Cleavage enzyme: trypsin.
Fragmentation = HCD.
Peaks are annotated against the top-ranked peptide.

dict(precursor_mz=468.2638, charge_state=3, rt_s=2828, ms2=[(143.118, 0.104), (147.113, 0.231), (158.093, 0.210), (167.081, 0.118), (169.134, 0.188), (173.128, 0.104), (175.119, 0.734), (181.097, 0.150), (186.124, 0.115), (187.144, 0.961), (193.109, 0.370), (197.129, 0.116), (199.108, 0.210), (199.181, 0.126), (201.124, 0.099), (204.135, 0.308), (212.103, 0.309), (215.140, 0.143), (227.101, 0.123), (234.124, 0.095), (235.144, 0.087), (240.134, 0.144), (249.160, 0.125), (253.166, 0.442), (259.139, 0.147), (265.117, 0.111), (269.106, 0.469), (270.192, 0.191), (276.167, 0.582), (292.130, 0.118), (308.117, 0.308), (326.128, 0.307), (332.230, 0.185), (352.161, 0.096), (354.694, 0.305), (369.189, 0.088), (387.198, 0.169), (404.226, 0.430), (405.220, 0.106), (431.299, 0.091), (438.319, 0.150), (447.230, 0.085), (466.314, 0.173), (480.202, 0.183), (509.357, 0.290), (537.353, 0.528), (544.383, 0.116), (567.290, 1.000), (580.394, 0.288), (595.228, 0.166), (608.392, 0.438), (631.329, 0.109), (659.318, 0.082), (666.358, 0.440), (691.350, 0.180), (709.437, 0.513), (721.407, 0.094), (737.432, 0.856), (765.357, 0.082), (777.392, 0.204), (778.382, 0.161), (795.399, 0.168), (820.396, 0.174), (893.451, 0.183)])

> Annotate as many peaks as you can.
y1-NH3 (158.093); int(PV-CO) (169.134); y1 (175.119); int(PV) (197.129); b2-NH3 (253.166); y2-NH3 (259.139); b2 (270.192); y2 (276.167); int(YQ) (292.130); y3-NH3 (387.198); y3 (404.226); a4 (438.319); b4 (466.314); a5 (509.357); b5 (537.353); y4 (567.290); a6 (580.394); b6 (608.392); y5 (666.358); a7 (709.437); b7 (737.432); y6-H2O (777.392); y6-NH3 (778.382); y6 (795.399)

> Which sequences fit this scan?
{"LRPVAAEVYQTR": "99%"}

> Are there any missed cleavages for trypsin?
No missed cleavages.

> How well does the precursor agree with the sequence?
The computed m/z is 468.2649; the error is therefore -2.3 ppm.

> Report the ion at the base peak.
m/z 567.290 is due to y4, that is, the last 4 residues (YQTR), charge 1+.

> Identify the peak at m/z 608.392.
m/z 608.392 represents b6, namely the first 6 residues (LRPVAA), charge 1+.